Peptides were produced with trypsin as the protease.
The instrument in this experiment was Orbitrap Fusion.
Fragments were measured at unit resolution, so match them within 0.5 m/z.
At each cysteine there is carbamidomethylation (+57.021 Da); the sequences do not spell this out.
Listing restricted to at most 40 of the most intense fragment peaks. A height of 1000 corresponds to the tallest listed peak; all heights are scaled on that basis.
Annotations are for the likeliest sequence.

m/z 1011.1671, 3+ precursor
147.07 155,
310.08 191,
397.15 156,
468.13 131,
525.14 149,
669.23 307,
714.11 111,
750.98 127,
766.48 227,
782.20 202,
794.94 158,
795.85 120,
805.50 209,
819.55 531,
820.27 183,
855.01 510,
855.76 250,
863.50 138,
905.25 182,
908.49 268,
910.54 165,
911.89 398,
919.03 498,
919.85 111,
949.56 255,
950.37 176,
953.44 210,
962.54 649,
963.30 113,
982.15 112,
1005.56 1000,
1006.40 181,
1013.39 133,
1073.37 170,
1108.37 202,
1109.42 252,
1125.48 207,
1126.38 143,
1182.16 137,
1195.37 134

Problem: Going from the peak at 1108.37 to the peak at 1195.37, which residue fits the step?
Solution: Observed difference: 87.00. Matching residue: serine (S). Residue mass: 87.03.

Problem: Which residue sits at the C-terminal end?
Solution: Lysine, written K.

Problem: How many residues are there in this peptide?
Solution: Peptide length = 28 residues.

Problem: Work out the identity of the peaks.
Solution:
147.07 → y1 +K
310.08 → y2 +Y
397.15 → y3 +S
468.13 → y4 +A
669.23 → y6 +SN
782.20 → y7 +I
1108.37 → y10 +PND
1195.37 → y11 +S
794.94 → y15²⁺
908.49 → y17²⁺ +NI
911.89 → y25³⁺
982.15 → y27³⁺ +PN
525.14 → b5
750.98 → b14²⁺
819.55 → b15²⁺ +H
855.01 → b16²⁺ +A
919.03 → b17²⁺ +Q
962.54 → b18²⁺ +S
1125.48 → b21²⁺ +PND
1182.16 → b22²⁺ +I
1013.39 → y19-H2O²⁺
953.44 → b18-H2O²⁺
766.48 → y14²⁺ or y21³⁺

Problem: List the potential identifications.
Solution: SPNPEPLRPIDNIGHAQSPNDISNASYK
Estimated probability: 0.99

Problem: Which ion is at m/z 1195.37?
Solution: Ion y11 is the peak at m/z 1195.37: the last 11 residues (SPNDISNASYK), charge 1+.